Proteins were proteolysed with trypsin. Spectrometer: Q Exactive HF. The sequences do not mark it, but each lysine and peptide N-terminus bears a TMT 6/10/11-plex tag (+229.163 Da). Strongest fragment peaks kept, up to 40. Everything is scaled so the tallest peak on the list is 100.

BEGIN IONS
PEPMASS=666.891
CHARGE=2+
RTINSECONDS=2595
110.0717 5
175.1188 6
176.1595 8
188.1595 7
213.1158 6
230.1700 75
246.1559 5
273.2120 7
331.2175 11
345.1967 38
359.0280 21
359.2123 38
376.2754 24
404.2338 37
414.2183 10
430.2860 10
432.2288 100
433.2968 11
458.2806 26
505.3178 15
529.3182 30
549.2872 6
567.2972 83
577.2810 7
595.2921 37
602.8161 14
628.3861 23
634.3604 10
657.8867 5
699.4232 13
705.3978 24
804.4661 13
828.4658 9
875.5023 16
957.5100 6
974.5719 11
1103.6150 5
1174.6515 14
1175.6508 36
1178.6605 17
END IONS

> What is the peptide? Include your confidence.
EVAVAEEK
Confidence: very strong, 99%
Lower-ranked matches: none

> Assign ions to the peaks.
whole tag = 230.1700; b1+ = 359.2123; b3+ = 529.3182; b2+ = 458.2806; y1+ = 376.2754; y4+ = 705.3978; b4+ = 628.3861; y6+ = 875.5023; y2+ = 505.3178; y5+ = 804.4661; b5+ = 699.4232; y7+ = 974.5719; a1+ = 331.2175; y3+ = 634.3604; a2+ = 430.2860; b6+ = 828.4658; b7+ = 957.5100; precursor-H2O++ = 657.8867

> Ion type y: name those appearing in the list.
y1, y2, y3, y4, y5, y6 and y7.

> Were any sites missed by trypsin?
Count: 0.

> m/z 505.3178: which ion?
The peak at m/z 505.3178 comes from y2+, that is, the last 2 residues (EK), charge 1+.

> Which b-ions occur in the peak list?
b1, b2, b3, b4, b5, b6 and b7.